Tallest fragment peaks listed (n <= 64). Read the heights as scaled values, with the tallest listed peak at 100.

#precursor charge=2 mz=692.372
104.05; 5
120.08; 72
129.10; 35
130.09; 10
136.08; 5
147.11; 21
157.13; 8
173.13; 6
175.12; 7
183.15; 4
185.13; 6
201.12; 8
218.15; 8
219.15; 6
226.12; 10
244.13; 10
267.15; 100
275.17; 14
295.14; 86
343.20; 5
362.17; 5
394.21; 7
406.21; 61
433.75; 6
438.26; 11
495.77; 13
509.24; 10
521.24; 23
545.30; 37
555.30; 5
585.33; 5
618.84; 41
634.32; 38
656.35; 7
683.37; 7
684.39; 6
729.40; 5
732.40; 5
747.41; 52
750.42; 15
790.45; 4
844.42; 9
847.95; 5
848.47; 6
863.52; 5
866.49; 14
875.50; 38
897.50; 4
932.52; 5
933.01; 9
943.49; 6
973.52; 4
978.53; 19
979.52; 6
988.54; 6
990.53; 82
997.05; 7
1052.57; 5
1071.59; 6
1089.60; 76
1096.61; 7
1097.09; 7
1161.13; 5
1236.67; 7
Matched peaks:
m/z 104.05: immonium M
m/z 120.08: immonium F
m/z 129.10: y1-H2O
m/z 130.09: y1-NH3
m/z 147.11: y1
m/z 201.12: y2-NH3
m/z 218.15: y2
m/z 244.13: internal DK
m/z 267.15: a2
m/z 275.17: y3
m/z 295.14: b2
m/z 343.20: internal VDK
m/z 362.17: internal FVD
m/z 394.21: b3
m/z 406.21: y4
m/z 438.26: y8^2+
m/z 495.77: y9^2+
m/z 509.24: b4
m/z 521.24: y5
m/z 545.30: y10^2+
m/z 618.84: y11^2+
m/z 634.32: y6
m/z 683.37: parent-H2O^2+
m/z 729.40: y7-H2O
m/z 732.40: b6-H2O
m/z 747.41: y7
m/z 750.42: b6
m/z 875.50: y8
m/z 978.53: b8
m/z 990.53: y9
m/z 1071.59: y10-H2O
m/z 1089.60: y10
m/z 1236.67: y11
Interpretation: FFVDKLLDMGAK
Confidence: 0.99
PTMs: none; Chemical formula: C65H102N14O17S; Theoretical neutral mass: 1382.7268 Da; Backbone bonds with an ion: 11 of 11; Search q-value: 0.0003; Protein match: UDP-N-acetylglucosamine 1-carboxyvinyltransferase (murA, F0REH6); Residues: 348-359; Precursor neutral mass: 1382.729 Da; Peptide ends: one end was not made by the enzyme; Order taken from the database: none

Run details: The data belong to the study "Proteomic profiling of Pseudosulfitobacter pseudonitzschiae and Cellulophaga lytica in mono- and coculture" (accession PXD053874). Species listed for the study: Cellulophaga lytica and Pseudosulfitobacter pseudonitzschiae. The sample: material: cells from agar colonies; medium: RMAR agar (1.2% agar). The digestion used trypsin. The mass spectrometer used was Orbitrap Exploris 480, with HCD as the fragmentation method.